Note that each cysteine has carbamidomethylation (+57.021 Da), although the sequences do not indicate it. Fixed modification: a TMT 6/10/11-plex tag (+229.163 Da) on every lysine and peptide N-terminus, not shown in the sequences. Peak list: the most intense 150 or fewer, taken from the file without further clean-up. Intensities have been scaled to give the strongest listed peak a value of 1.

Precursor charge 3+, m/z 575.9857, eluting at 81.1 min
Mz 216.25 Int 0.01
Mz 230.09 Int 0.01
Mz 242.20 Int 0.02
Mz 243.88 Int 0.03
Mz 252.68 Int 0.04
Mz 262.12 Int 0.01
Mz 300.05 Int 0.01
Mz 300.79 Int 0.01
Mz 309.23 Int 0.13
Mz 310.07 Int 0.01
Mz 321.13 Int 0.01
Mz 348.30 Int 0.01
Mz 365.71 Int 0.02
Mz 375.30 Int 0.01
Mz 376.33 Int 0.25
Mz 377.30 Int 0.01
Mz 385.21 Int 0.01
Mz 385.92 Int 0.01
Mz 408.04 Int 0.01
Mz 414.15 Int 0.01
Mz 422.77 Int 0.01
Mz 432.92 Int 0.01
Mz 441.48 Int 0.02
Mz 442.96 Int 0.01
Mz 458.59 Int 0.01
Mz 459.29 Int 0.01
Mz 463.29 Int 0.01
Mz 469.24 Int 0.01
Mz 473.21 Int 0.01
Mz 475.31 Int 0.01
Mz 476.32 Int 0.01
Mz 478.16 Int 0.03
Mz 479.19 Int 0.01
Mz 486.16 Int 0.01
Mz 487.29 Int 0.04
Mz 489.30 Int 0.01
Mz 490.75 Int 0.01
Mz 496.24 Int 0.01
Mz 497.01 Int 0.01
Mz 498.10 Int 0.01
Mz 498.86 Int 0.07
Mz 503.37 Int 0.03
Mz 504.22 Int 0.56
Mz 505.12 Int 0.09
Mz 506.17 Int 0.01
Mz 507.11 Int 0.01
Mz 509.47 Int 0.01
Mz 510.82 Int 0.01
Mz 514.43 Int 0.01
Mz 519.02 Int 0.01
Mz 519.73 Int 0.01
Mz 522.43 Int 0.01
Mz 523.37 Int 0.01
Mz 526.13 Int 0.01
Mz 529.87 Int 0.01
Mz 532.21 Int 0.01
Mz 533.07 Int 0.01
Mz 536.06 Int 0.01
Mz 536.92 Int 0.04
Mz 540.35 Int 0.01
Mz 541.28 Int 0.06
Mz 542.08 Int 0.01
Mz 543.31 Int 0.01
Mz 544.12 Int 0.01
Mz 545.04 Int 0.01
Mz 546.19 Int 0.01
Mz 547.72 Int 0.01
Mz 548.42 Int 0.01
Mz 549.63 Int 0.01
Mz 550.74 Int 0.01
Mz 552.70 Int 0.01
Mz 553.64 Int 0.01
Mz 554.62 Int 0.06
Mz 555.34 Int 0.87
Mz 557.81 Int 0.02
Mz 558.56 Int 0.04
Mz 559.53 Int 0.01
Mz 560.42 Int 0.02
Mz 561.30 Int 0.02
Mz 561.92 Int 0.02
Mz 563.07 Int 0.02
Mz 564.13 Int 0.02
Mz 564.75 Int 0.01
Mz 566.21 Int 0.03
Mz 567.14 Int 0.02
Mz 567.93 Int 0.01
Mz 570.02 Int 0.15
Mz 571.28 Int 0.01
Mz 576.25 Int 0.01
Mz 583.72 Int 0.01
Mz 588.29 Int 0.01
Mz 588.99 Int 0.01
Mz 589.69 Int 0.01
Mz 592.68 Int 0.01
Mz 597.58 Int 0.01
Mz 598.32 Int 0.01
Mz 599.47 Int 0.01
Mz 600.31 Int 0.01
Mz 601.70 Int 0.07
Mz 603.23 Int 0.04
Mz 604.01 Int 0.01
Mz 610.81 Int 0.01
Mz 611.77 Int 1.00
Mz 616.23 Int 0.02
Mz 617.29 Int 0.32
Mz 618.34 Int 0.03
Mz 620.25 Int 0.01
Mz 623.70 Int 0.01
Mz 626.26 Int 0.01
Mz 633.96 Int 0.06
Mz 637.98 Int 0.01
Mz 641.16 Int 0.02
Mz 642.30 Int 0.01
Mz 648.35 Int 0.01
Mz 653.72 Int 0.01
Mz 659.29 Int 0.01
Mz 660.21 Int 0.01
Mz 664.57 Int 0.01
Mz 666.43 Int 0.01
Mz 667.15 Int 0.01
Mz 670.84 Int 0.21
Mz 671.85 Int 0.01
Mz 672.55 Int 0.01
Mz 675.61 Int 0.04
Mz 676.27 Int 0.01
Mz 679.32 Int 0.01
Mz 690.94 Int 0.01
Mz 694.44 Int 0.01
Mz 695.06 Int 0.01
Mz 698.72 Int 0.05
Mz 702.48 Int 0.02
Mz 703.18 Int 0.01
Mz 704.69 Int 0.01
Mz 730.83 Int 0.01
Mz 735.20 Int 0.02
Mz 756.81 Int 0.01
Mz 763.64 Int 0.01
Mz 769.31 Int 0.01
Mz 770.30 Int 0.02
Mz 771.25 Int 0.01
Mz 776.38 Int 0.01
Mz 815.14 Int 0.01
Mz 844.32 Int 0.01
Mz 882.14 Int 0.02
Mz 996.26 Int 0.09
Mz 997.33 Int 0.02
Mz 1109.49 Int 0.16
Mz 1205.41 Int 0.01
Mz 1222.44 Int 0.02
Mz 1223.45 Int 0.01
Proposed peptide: VCMDFNIIQK
Reliability: 99%
Modified residues: only the fixed ones | Calculated mass: 1724.9359 Da | Error: -0.4 ppm | Share of listed intensity explained: 70% | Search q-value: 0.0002 | Source protein: Isoleucine--tRNA ligase, cytoplasmic (Iars1, Q8BU30) | Position in protein: 335-344 | Organism: Mus musculus | Order not shown by the fragments: V1-N6
Assigned peaks: y1 (376.33), y2 (504.22), y2(2+) (252.68), y3 (617.29), y3(2+) (309.23), y4(2+) (365.71), b6 (996.26), b6(2+) (498.86), b7 (1109.49), b7(2+) (555.34), b8 (1222.44), b8(2+) (611.77), b9(2+) (675.61), parent-H2O(3+) (570.02), y1+i (377.30), y2+i (505.12), y3+i (618.34), b6+i (997.33), b8+i (1223.45)

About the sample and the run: The sample analysed here came from Mus musculus. Digest: trypsin. Fragmentation technique: CID. Fragment m/z values are accurate only to about 0.5.